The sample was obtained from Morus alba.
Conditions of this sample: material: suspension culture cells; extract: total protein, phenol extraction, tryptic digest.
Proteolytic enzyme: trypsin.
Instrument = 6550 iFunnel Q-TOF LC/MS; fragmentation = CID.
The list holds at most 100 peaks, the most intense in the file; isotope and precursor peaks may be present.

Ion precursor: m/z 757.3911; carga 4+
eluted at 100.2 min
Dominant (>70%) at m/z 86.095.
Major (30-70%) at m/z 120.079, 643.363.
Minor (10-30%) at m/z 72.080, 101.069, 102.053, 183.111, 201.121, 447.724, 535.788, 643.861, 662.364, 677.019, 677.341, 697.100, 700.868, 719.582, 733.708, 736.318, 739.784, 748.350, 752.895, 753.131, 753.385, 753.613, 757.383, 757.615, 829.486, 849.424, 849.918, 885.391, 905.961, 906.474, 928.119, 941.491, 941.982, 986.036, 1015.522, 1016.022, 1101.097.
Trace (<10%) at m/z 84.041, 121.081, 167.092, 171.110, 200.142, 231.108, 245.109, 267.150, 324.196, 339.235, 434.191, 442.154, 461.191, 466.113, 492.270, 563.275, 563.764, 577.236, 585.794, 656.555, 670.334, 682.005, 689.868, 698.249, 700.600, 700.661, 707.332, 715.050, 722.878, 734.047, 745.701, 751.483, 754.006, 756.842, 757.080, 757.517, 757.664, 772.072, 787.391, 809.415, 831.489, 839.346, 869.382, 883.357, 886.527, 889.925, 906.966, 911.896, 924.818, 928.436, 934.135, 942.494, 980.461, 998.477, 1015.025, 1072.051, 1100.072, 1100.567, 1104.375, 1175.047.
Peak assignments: 662.364 (y5), 689.868 (y11(2+)), 849.424 (y14(2+) +FDG), 905.961 (y15(2+) +I), 941.491 (y16(2+) +A), 1015.025 (y17(2+) +F), 677.019 (y17(3+)), 1100.072 (y19(2+) +GL), 733.708 (y19(3+)), 700.600 (y24(4+)), 885.391 (b8), 998.477 (b9 +L), 980.461 (b9-18), 200.142 (a2), 753.131 (prec-17(4+)), 757.383 (prec(4+)), 72.080 (imm V), 86.095 (imm L/I), 120.079 (imm F), 734.047 (y19(3+) isotope), 753.385 (prec-17(4+) isotope), 849.918 (y14(2+) isotope), 1015.522 (y17(2+) isotope), 1016.022 (y17(2+) 2nd isotope), 1100.567 (y19(2+) isotope)
Proposed peptide: QVEDNELGLFAIFDGHLSHEIPNYLR
How sure: 90%
Competing matches: none found
Modifications: none
Calculated mass: 3025.4934 Da
Error: +13.8 ppm
Matched intensity: 36%
Cleavages seen: 9 of 25
Order taken from the database: Q1-V2, E3-L7, F13-G15, H16-I21, P22-R26